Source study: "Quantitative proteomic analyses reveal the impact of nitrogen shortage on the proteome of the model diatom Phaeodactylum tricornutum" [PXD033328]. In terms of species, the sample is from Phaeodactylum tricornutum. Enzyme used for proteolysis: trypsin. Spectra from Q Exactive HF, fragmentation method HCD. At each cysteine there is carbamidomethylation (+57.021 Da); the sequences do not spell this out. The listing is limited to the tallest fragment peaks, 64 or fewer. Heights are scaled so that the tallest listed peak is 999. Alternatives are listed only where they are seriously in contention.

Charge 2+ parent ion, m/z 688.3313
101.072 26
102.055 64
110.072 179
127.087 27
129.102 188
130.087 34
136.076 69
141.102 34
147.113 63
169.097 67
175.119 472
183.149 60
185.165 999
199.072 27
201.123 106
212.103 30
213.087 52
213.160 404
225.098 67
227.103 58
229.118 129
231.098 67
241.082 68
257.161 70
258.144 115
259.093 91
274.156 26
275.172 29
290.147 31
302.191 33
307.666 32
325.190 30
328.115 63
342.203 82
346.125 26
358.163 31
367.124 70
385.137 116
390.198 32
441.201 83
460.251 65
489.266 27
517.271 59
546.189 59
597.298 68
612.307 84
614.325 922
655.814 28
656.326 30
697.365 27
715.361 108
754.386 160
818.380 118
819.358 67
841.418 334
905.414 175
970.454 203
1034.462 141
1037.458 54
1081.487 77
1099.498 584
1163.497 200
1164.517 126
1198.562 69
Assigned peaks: {"immonium E": 102.055, "y1": 175.119, "a2": 185.165, "internal VE-28": 201.123, "internal PGG": 212.103, "b2": 213.160, "internal VE": 229.118, "internal EE-28": 231.098, "internal EE-18": 241.082, "internal EE": 259.093, "y2": 290.147, "y6(2+)": 307.666, "internal PGGI": 325.190, "internal EES-18": 328.115, "b3": 342.203, "internal EES": 346.125, "internal VEE": 358.163, "y4": 460.251, "y5": 517.271, "y6": 614.325, "prec-64(2+)": 656.326, "y7-64": 697.365, "y8-64": 754.386, "y8": 818.380, "y9-64": 841.418, "y9": 905.414, "y10-64": 970.454, "y10": 1034.462, "y11-64": 1099.498, "y11": 1163.497, "y12-64": 1198.562}
Match: IVEESGM(+15.99)PGGIDR
Confidence: 0.99
Alternative assignments: n/a
Modifications: oxidation on M7 | Elemental formula: C56H94N16O22S | Calculated monoisotopic mass: 1374.6449 Da | Error: +2.3 ppm | Backbone bonds with an ion: 9 of 12 | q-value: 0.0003 | Organism: Phaeodactylum tricornutum | Observed mass: 1374.648 Da | Order taken from the database: I1-V2, G6-M7, G10-I11